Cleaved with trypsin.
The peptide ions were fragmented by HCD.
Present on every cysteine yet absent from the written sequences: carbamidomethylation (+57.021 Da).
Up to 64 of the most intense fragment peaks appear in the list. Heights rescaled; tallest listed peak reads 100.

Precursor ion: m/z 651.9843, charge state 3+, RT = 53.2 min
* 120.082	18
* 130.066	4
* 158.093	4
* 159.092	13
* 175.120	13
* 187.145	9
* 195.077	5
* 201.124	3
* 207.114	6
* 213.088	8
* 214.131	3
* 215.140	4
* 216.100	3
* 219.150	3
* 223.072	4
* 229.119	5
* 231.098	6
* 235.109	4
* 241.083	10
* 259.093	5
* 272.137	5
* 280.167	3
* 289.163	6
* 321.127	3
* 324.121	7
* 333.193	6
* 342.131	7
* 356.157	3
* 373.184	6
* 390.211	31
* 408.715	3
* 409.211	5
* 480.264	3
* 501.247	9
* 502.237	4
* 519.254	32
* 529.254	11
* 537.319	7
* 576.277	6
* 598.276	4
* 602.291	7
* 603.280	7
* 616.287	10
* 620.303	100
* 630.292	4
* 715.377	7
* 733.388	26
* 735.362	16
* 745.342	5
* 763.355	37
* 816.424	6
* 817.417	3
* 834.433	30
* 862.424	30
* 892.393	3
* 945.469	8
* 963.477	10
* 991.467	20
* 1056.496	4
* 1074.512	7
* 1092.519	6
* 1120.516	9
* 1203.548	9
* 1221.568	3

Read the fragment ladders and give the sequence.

From precursor m/z 651.9843 and charge 3+, the neutral mass comes to 1952.931 Da.

The y ladder begins at 19.018 (water plus a proton) and is read from the C-terminus:
y1 175.120: +156.102 = R
y2 289.163: +114.043 = N
y3 390.211: +101.048 = T
y4 519.254: +129.043 = E
y5 620.303: +101.049 = T
y6 733.388: +113.085 = L/I
y7 834.433: +101.045 = T
y8 963.477: +129.044 = E
y9 1092.519: +129.042 = E
What is left from the last y ion to MH+: 861.42 = a gap of unknown composition

Beginning at a proton (1.007), read the b ions from the N-terminus:
b2 214.131: +213.124 = tentatively G + R, or N + V, order unknown
b4 529.254: +315.123 = tentatively E + W, order unknown
b5 616.287: +87.033 = S
b6 763.355: +147.068 = F
b7 862.424: +99.069 = V
b8 991.467: +129.043 = E
b9 1120.516: +129.049 = E
b10 1221.568: +101.052 = T

So far the sequence reads [213.124][315.123]SFVEETLTETNR, with masses in place of the unread parts. Each L may be isoleucine.

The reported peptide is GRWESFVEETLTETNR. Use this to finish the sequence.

213.124 = GR (calculated 213.123)
315.123 = WE (calculated 315.122)
Total: 1952.923 Da calculated, 1952.931 Da from the precursor.

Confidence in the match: 0.99
Fragment ions:
* 620.303 = y5
* 763.355 = b6
* 519.254 = y4
* 390.211 = y3
* 834.433 = y7
* 862.424 = b7
* 733.388 = y6
* 991.467 = b8
* 120.082 = imm F
* 735.362 = a6
* 175.120 = y1
* 159.092 = imm W
* 529.254 = b4
* 963.477 = y8
* 616.287 = b5
* 241.083 = int. EE-H2O
* 1203.548 = b10-H2O
* 501.247 = y4-H2O
* 187.145 = int. TL-CO
* 1120.516 = b9
* 213.088 = int. ET-H2O
* 945.469 = y8-H2O
* 715.377 = y6-H2O
* 602.291 = y5-H2O
* 603.280 = y5-NH3
* 1074.512 = y9-H2O
* 373.184 = y3-NH3
* 231.098 = int. ET
* 1092.519 = y9
* 207.114 = int. SF-CO
* 289.163 = y2
* 816.424 = y7-H2O
* 272.137 = y2-NH3
* 409.211 = y7-NH3(2+)
* 229.119 = int. VE
* 745.342 = b6-H2O
* 259.093 = int. EE
* 215.140 = int. TL
* 158.093 = y1-NH3
* 598.276 = b5-H2O
* 235.109 = int. SF
* 408.715 = y7-H2O(2+)
* 201.124 = int. VE-CO
* 214.131 = b2
* 1221.568 = b10
* 216.100 = int. TN